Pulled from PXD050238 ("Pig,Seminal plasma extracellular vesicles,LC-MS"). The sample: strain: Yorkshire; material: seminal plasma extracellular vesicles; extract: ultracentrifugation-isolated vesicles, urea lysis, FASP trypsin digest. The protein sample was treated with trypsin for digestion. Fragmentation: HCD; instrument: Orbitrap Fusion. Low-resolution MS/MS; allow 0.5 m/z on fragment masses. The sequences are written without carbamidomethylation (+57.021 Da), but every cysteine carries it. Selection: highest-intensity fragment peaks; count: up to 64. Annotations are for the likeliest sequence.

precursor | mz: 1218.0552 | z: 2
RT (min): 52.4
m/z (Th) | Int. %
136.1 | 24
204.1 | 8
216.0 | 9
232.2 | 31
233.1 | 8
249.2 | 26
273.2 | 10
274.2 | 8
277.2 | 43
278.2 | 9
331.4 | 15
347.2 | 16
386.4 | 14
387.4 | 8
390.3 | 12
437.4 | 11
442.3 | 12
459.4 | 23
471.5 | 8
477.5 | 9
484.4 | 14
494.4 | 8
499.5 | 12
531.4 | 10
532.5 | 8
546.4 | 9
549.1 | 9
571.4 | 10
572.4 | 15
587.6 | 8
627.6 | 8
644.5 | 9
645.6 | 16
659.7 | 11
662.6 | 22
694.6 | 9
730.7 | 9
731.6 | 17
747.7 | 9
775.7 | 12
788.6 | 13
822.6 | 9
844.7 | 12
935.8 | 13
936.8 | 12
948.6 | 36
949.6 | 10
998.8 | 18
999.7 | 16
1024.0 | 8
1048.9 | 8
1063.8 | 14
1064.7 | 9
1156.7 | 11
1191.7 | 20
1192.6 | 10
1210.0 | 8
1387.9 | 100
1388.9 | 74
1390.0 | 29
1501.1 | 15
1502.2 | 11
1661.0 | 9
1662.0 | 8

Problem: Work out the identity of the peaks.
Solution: {"1387.9": "y12", "1388.9": "y12 iso1", "277.2": "b2", "948.6": "y8", "232.2": "y2", "249.2": "a2", "459.4": "b4-H2O", "662.6": "b6", "1191.7": "y10", "731.6": "y6", "347.2": "y3", "645.6": "b6-NH3", "1501.1": "y13", "484.4": "y4", "1063.8": "y9", "788.6": "y7", "935.8": "b8", "390.3": "b3", "775.7": "b7", "1502.2": "y13 iso1", "949.6": "y8 iso1", "571.4": "y5", "1192.6": "y10 iso1", "1661.0": "y14", "644.5": "b6-H2O", "694.6": "y12++", "1064.7": "y9 iso1", "477.5": "b4", "747.7": "a7", "1662.0": "y14 iso1", "1048.9": "b9", "587.6": "b5-H2O"}

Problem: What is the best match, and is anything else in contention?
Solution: YLLSQGICIPVQDCGCSHDGR 99%

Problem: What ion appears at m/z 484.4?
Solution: That peak, m/z 484.4, is y4: the last 4 residues (HDGR), charge 1+.

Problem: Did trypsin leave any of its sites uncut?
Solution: Count: 0.